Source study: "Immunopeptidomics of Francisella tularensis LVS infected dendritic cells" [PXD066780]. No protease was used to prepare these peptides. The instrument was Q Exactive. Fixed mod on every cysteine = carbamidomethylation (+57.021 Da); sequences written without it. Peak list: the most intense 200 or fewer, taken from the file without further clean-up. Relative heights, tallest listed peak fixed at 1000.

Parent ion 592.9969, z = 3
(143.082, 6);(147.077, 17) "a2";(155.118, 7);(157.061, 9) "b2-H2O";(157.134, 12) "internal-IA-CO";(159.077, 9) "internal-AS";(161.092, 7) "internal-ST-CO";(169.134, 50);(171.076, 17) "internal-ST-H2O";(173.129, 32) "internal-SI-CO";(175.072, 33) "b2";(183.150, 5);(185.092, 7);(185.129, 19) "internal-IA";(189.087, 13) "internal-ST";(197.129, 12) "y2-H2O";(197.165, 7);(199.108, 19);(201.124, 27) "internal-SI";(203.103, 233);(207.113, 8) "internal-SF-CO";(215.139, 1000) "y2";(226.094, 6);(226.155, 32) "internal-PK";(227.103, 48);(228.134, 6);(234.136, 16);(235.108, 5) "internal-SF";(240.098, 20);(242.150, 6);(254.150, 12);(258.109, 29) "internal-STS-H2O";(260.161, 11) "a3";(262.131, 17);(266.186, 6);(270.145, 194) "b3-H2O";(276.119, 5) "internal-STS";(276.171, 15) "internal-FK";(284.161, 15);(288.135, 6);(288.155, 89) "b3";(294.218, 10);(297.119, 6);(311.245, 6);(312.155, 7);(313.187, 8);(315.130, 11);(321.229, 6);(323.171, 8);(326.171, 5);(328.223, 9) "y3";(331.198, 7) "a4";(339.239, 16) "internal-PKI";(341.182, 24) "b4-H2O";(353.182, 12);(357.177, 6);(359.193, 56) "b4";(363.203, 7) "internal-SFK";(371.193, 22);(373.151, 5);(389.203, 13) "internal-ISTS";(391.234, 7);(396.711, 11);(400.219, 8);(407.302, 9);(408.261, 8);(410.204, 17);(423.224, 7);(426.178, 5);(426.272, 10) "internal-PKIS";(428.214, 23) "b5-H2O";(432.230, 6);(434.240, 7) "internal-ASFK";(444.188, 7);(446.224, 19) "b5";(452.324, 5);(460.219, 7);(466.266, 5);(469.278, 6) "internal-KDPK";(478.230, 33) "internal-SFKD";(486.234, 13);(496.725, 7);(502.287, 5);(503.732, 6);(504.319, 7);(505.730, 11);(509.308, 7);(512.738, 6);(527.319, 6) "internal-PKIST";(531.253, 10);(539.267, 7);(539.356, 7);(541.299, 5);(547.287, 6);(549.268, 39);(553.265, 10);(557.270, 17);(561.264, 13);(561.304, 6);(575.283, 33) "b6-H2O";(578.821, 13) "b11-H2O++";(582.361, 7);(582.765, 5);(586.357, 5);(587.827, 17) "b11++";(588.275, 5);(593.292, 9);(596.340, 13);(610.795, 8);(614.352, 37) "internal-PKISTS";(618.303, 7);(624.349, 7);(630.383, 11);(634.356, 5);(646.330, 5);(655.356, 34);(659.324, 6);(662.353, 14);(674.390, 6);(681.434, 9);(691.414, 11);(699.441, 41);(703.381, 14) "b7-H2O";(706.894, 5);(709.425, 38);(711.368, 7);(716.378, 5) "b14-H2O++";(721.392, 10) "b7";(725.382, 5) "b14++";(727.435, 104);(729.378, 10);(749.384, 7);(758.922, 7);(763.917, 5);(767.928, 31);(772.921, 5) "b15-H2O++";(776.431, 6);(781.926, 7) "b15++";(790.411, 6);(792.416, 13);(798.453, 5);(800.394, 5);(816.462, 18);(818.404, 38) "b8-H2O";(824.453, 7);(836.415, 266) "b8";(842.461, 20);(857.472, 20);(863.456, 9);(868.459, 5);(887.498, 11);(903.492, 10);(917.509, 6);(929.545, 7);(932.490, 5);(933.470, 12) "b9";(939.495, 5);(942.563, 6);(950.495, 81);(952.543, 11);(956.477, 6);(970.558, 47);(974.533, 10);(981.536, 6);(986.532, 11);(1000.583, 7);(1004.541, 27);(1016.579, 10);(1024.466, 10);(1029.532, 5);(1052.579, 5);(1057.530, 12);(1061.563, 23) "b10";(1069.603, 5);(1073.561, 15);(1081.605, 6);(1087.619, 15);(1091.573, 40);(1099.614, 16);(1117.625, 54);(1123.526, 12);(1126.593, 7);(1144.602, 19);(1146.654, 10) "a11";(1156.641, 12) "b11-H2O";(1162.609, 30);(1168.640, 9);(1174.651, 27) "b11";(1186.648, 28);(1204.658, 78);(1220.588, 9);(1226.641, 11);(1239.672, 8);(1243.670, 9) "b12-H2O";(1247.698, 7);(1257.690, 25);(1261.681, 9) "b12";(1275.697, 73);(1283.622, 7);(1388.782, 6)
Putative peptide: SSIASFKDPKISTSLPV
Reliability: 0.98
PTMs: none
Error: +1.1 ppm
Matched intensity: 52%
Backbone bonds with an ion: 12 of 16
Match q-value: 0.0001
Protein: Plastin-2 (Lcp1, Q61233)
Residues: 536-552
Neutral mass: 1775.969 Da